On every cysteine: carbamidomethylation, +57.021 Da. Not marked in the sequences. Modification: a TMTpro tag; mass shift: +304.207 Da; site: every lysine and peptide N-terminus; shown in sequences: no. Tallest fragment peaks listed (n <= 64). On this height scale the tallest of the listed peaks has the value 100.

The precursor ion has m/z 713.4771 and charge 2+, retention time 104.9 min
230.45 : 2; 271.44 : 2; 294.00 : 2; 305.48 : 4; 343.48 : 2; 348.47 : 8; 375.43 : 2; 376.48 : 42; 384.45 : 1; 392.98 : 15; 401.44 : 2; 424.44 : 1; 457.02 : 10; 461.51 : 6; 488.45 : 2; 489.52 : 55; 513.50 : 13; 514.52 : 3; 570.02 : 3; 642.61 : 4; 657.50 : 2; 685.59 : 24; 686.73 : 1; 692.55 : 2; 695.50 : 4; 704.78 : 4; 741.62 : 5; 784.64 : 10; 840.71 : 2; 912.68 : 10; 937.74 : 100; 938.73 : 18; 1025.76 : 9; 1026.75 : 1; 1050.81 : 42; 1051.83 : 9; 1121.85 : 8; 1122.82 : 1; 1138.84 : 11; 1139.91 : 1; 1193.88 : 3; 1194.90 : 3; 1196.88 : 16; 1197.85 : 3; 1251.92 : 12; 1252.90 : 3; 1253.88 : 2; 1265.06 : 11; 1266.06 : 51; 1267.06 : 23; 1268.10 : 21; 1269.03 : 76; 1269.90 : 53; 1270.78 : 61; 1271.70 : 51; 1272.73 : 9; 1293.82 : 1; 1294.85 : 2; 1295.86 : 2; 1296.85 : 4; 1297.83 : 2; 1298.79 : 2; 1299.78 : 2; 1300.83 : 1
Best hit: ALPVVQLILR (near certain)
Modifications: only the fixed ones
Formula: C61[13C]7H121N15[15N]2O15
Error: -0.5 ppm
Explained intensity: 45%
Backbone bonds with an ion: 8 of 9
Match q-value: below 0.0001
Taxon: Streptomyces formicae
Neutral mass: 1424.940 Da
Order taken from the database: P3-V4
Peak identities: 401.44 -> y3, 514.52 -> y4, 642.61 -> y5, 741.62 -> y6, 937.74 -> y8, 1050.81 -> y9, 376.48 -> b1, 489.52 -> b2, 685.59 -> b4, 784.64 -> b5, 912.68 -> b6, 1025.76 -> b7, 1138.84 -> b8, 1251.92 -> b9, 1121.85 -> b8-17, 348.47 -> a1, 461.51 -> a2, 704.78 -> precursor-18^2+, 686.73 -> b4 iso1, 938.73 -> y8 iso1, 1026.75 -> b7 iso1, 1051.83 -> y9 iso1, 1122.82 -> b8-17 iso1, 1139.91 -> b8 iso1, 1252.90 -> b9 iso1

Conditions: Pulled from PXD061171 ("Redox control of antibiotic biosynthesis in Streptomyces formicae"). Origin (species): Streptomyces formicae. enzyme=trypsin. Acquired on Orbitrap Eclipse with CID. Expect fragment mass errors of up to 0.5 m/z.